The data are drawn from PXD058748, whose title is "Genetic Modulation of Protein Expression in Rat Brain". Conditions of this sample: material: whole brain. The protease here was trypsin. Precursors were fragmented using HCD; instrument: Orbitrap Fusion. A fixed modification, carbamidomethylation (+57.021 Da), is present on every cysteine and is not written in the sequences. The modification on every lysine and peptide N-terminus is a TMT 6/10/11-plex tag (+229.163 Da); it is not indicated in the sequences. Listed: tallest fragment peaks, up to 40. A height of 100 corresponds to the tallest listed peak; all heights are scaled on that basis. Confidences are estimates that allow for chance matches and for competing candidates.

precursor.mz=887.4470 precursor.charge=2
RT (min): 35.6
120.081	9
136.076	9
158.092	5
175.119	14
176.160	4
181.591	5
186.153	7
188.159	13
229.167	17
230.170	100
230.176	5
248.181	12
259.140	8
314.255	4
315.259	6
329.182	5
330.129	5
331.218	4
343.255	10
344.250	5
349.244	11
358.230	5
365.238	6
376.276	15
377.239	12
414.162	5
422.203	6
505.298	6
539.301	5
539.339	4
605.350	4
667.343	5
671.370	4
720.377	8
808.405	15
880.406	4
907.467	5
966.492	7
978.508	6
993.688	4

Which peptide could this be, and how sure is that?
FQSTDVAEEVYTR
Chance of being right: 99%

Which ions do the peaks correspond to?
175.119: y1, 667.343: y5, 966.492: y8, 377.239: b1, 505.298: b2, 808.405: b5, 907.467: b6, 978.508: b7, 158.092: y1-NH3, 259.140: y2-NH3, 422.203: y3-NH3, 349.244: a1, 330.129: int(AEE), 120.081: F immonium, 136.076: Y immonium, 230.170: tag ion